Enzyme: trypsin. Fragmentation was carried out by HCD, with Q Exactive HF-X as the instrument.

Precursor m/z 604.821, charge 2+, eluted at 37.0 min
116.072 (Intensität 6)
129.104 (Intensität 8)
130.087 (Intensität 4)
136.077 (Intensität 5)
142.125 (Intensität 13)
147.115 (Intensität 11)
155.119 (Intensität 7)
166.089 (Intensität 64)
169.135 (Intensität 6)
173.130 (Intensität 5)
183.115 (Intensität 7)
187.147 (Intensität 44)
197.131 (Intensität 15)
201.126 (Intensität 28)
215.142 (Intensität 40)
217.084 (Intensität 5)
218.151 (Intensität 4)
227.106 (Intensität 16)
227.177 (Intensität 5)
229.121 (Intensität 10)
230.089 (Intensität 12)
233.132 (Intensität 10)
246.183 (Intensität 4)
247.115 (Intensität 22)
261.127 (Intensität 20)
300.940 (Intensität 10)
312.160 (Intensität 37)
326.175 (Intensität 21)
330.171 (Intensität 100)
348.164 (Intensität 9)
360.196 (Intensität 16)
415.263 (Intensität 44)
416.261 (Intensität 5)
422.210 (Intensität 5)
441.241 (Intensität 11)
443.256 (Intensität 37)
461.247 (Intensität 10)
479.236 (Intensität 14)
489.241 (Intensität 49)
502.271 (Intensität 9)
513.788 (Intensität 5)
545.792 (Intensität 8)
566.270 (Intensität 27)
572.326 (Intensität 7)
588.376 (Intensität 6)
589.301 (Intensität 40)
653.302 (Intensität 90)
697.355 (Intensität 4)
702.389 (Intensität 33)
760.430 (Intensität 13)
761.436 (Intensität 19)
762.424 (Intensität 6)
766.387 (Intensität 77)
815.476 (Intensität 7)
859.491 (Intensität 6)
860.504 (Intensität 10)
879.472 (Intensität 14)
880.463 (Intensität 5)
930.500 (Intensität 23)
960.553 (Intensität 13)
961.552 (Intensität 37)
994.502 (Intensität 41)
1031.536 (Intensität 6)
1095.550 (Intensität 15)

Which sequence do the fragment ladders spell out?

Neutral mass 1207.627 Da (precursor m/z 604.821, 2+).

y series from the C-terminal end, starting value H2O + H+ (19.018):
y1 147.115: +128.097 = K
y2 218.151: +71.036 = A
y4 422.210: +204.059 = possibly G + M(+15.99) (order not shown)
y5 479.236: +57.026 = G
y6 566.270: +87.034 = S
y7 653.302: +87.032 = S
y8 766.387: +113.085 = L/I
y9 879.472: +113.085 = L/I
y10 994.502: +115.030 = D
y11 1095.550: +101.048 = T
MH+ minus the last y ion: 113.08 = L/I

b series | from N-terminus | start H+ (1.007):
b2 215.142: +214.135 = possibly L/I + T (order not shown)
b3 330.171: +115.029 = D
b4 443.256: +113.085 = L/I

From these steps alone: LTDLLSSG<204.059>AK. Any L could be I.

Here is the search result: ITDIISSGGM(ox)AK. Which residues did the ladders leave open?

The gap of 204.059 is GM(ox), calculated 204.057.
Whole peptide: calculated 1207.612 Da, measured 1207.627.

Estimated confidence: 85%
Could also be: ITDIISSGGMSK (15%)
Assigned peaks (best match): 129.104 (y1-H2O) | 130.087 (y1-NH3) | 147.115 (y1) | 187.147 (a2) | 197.131 (b2-H2O) | 201.126 (y2-NH3) | 215.142 (b2) | 217.084 (internal-TD) | 218.151 (y2) | 227.177 (internal-II) | 229.121 (internal-DI) | 312.160 (b3-H2O) | 330.171 (b3) | 348.164 (y3-NH3) | 415.263 (a4) | 422.210 (y4) | 443.256 (b4) | 479.236 (y5) | 489.241 (y10-NH3 2+) | 502.271 (y6-CH4SO) | 566.270 (y6) | 589.301 (y7-CH4SO) | 653.302 (y7) | 702.389 (y8-CH4SO) | 766.387 (y8) | 815.476 (y9-CH4SO) | 879.472 (y9) | 930.500 (y10-CH4SO) | 994.502 (y10) | 1095.550 (y11)